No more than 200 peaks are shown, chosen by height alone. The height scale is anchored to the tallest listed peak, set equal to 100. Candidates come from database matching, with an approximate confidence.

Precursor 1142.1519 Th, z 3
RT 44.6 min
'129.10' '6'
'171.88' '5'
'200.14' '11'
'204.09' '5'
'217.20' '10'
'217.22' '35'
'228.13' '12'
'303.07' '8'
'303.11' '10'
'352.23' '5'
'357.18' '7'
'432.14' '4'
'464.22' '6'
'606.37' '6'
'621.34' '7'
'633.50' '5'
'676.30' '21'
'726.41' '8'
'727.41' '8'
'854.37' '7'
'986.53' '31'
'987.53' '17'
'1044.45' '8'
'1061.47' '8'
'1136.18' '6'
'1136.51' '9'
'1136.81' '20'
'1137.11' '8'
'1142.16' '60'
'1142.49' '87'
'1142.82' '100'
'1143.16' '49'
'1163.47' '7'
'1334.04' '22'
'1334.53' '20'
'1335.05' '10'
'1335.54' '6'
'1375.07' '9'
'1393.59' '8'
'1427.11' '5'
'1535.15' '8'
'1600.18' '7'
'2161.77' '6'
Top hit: NLESEGKPEDEGSTEDEGKSDEEEKPDMEGK [90%]
Chemical formula: C136H214N36O65S
Precursor mass error: +2.1 ppm
Bond coverage: 8 of 30
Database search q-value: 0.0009
From protein: Transcription elongation factor A protein-like 5 (TCEAL5, Q5H9L2)
Protein positions: 17-47
Neutral mass: 3423.434 Da
Fragment matches: 129.10: y1-H2O, 200.14: a2, 228.13: b2, 357.18: b3, 464.22: y4, 676.30: y6, 854.37: y15++, 1044.45: y9-H2O, 1142.16: parent+++, 1142.49: parent+++ 13C, 1142.82: parent+++ 13C2, 1143.16: parent+++ 13C3, 1163.47: y21++, 1334.04: y24++, 1334.53: y24++ 13C, 1375.07: b25++, 1393.59: y12

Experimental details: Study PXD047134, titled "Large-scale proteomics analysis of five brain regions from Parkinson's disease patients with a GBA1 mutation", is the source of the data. The biological source of the sample is Homo sapiens. Proteins were digested with trypsin. Acquired on Q Exactive HF with HCD.